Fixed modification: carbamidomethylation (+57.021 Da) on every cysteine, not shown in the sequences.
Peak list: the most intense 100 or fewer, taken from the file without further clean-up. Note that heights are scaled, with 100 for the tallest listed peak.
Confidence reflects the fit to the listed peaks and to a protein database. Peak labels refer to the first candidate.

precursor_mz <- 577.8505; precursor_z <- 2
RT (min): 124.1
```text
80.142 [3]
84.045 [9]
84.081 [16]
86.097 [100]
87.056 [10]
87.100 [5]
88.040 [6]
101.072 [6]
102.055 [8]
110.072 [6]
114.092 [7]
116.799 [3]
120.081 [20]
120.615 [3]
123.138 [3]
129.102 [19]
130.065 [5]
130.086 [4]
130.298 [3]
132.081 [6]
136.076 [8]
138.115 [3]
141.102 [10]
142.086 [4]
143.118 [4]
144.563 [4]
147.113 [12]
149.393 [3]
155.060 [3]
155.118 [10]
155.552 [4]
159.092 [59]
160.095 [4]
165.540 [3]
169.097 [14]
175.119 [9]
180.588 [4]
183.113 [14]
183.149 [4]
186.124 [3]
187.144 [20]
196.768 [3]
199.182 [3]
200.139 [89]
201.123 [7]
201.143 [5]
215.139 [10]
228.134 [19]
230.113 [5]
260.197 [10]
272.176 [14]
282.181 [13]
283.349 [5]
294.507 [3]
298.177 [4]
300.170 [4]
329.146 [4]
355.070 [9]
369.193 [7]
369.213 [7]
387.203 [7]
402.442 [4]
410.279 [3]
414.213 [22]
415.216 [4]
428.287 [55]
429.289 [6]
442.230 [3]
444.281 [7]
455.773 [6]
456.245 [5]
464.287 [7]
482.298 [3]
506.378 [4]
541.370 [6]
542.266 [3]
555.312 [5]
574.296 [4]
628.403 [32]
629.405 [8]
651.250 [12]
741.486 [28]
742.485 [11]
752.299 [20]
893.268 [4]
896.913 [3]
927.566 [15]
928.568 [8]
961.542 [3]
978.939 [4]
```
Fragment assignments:
- 147.11: y1
- 260.20: y2
- 428.29: y4
- 541.37: y5
- 628.40: y6
- 741.49: y7
- 927.57: y8
- 464.29: y8^2+
- 228.13: b2
- 414.21: b3
- 129.10: y1-18
- 130.09: y1-17
- 410.28: y4-18
- 455.77: y8-17^2+
- 87.06: a1
- 200.14: a2
- 141.10: int. PA-28
- 169.10: int. PA
- 183.11: int. IS-18
- 201.12: int. IS
- 272.18: int. LW-28
- 282.18: int. LPA
- 298.18: int. SLP
- 300.17: int. LW
- 369.19: int. WIS-18
- 369.21: int. SLPA
- 387.20: int. WIS
- 84.08: immonium K-17
- 86.10: immonium L/I
- 159.09: immonium W
- 87.10: immonium L/I M+1
- 160.10: immonium W M+1
- 201.14: a2 M+1
- 415.22: b3 M+1
- 429.29: y4 M+1
- 629.41: y6 M+1
- 742.49: y7 M+1
- 928.57: y8 M+1
Proposed peptide: NLWISLPAIK [very high]
Formula: C56H91N13O13
Mass error: +0.4 ppm
Protein match: UTP--glucose-1-phosphate uridylyltransferase (LOC127355046, A0A8C4E224)
Position in protein: 332-341
Precursor neutral mass: 1153.686 Da
Residues whose order the peaks leave open: N1-L2, P7-A8

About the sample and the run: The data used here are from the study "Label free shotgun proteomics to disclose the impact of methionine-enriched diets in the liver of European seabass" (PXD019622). Sample organism: Dicentrarchus labrax. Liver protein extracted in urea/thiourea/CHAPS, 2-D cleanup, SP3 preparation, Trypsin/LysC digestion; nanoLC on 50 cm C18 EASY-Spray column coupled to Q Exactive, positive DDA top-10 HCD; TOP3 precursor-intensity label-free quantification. The sample: material: liver; time: 85 days of feeding. The peptides come from proteins digested with trypsin. These spectra were measured on Q Exactive.